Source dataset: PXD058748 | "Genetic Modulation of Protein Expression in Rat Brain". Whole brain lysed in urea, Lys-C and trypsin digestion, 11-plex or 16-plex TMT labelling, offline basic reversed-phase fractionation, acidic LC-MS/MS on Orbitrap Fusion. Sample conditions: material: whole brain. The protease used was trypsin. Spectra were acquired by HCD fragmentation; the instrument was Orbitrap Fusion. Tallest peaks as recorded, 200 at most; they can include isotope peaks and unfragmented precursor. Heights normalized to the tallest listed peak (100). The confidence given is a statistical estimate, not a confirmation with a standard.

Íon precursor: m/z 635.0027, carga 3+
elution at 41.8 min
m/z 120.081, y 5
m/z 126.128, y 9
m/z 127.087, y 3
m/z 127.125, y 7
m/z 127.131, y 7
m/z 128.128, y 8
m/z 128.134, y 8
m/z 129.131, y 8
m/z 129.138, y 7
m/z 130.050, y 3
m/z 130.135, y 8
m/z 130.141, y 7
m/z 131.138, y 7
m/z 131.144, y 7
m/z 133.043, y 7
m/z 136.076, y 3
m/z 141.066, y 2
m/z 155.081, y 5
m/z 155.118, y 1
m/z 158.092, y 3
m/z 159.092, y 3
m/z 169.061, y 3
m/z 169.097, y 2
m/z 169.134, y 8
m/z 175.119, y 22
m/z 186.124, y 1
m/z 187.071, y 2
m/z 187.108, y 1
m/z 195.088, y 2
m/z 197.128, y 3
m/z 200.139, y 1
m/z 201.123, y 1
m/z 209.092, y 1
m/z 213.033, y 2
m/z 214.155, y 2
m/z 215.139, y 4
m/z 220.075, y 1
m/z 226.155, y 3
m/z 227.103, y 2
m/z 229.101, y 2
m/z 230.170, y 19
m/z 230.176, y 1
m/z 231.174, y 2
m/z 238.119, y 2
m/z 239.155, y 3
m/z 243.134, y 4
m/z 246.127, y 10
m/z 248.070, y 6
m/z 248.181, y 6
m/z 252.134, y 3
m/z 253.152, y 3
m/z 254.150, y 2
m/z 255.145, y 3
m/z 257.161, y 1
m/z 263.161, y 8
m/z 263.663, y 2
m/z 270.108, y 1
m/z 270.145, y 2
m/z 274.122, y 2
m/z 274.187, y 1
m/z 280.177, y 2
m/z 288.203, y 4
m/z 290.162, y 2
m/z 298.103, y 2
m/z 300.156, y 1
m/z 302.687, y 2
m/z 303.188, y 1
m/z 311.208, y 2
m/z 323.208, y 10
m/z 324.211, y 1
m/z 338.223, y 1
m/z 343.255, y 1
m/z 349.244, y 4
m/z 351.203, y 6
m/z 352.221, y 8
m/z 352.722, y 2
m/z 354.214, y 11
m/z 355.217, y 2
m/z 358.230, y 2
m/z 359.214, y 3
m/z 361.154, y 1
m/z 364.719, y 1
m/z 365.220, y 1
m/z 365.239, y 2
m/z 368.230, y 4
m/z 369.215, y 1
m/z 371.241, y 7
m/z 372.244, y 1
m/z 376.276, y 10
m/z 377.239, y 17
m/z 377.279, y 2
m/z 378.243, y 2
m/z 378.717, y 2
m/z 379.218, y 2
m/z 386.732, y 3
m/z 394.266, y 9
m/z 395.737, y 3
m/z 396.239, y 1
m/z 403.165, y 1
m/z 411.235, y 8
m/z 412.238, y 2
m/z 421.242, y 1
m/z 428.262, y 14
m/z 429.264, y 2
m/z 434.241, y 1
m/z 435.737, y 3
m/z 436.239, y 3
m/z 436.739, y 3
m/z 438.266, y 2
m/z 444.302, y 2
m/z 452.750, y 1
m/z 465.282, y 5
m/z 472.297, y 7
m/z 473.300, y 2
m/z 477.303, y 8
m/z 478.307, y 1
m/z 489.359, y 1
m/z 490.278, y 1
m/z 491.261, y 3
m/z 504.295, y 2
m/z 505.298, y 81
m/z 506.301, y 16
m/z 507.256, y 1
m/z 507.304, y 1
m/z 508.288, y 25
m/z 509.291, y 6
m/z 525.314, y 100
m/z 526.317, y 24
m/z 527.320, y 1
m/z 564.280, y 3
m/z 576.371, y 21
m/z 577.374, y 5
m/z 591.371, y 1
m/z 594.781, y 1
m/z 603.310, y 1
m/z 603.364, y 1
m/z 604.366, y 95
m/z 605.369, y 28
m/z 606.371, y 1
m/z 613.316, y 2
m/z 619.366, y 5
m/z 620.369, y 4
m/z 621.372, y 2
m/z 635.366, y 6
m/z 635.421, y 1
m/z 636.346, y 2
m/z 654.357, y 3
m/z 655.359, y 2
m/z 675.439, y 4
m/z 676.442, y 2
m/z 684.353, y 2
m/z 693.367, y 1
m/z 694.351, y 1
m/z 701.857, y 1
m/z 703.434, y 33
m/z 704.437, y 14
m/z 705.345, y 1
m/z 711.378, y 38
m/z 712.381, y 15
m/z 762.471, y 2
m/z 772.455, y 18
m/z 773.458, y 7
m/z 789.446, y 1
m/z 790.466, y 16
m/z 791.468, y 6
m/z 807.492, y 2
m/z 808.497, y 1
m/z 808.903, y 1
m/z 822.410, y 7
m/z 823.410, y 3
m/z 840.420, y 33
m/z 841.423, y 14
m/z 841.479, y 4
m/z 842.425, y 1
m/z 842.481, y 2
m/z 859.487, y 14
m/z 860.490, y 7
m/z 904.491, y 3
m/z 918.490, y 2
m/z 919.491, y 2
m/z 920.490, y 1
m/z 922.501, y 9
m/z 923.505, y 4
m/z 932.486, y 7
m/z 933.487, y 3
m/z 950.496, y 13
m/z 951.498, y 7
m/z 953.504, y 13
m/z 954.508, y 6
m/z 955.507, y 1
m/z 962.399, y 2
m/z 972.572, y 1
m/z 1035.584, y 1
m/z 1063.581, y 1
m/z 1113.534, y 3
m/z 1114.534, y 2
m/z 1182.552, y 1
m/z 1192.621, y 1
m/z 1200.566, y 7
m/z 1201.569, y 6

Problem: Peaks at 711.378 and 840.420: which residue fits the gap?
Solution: Difference 129.042, in line with glutamate (E) (residue mass 129.043).

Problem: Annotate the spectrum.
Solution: y1 +R (175.119); y2 +V (274.187); y3 +P (371.241); y3(2+) (186.124); y4 +G (428.262); y5 +P (525.314); y5(2+) (263.161); y6 +E (654.357); y7 +G (711.378); y8 +E (840.420); y9 +I (953.504); y10 +C[+57.0215] (1113.534); y11 +S (1200.566); b1 +[+229.1629]-F (377.239); b2 +Q (505.298); b3 +V (604.366); b4 +V (703.434); b5 +S (790.466); b6 +C[+57.0215] (950.496); b7 +I (1063.581); b8 +E (1192.621); y1-17 (158.092); y2-17 (257.161); y3-17 (354.214); y4-17 (411.235); y5-17 (508.288); y7-18 (693.367); y7-17 (694.351); y8-18 (822.410); y11-18 (1182.552); b5-18 (772.455); b6-18 (932.486); a1 (349.244); a2 (477.303); a3 (576.371); a4 (675.439); a5 (762.471); a6 (922.501); a7 (1035.584); PG-28 internal (127.087); PG internal (155.081); EG-18 internal (169.061); VS-18 internal (169.097); PV-28 internal (169.134); EG internal (187.071); VS internal (187.108); PV internal (197.128); EP-18 internal (209.092); IE-28 internal (215.139); SC[+57.0215]-28 internal (220.075); EP internal (227.103); IE internal (243.134); C[+57.0215]I-28 internal (246.127); SC[+57.0215] internal (248.070); PGP internal (252.134); GPV internal (254.150); C[+57.0215]I internal (274.122); IEG internal (300.156); PGPV internal (351.203); SC[+57.0215]I internal (361.154); C[+57.0215]IE internal (403.165); Imm-F (120.081); Imm-C(cam) (133.043); tag ion (230.170); tag reporter (126.128); tag reporter (127.125); tag reporter (127.131); tag reporter (128.128); tag reporter (128.134); tag reporter (129.131); tag reporter (129.138); tag reporter (130.135); tag reporter (130.141); tag reporter (131.138); tag reporter (131.144); tag ion iso1 (231.174); y5(2+) iso1 (263.663); y3-17 iso1 (355.217); y3 iso1 (372.244); b1 iso1 (378.243); y4-17 iso1 (412.238); y4 iso1 (429.264); a2 iso1 (478.307); b2 iso1 (506.301); b2 iso2 (507.304); y5-17 iso1 (509.291); y5 iso1 (526.317); y5 iso2 (527.320); a3 iso1 (577.374); b3 iso1 (605.369); b3 iso2 (606.371); y6 iso1 (655.359); a4 iso1 (676.442); b4 iso1 (704.437); y7 iso1 (712.381); b5-18 iso1 (773.458); b5 iso1 (791.468); y8-18 iso1 (823.410); y8 iso1 (841.423); y8 iso2 (842.425); a6 iso1 (923.505); b6-18 iso1 (933.487); b6 iso1 (951.498); y9 iso1 (954.508); y9 iso2 (955.507); y10 iso1 (1114.534); y11 iso1 (1201.569)

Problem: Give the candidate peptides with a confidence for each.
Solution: [+229.1629]-FQVVSC[+57.0215]IEGEPGPVR
Probability: 99%
Lower-ranked matches: none in contention

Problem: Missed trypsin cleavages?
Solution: Count: 0.

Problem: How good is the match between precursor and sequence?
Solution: Since the calculated m/z is 635.0030, the error works out to -0.5 ppm.

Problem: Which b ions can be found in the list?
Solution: b1, b2, b3, b4, b5, b6, b7 and b8.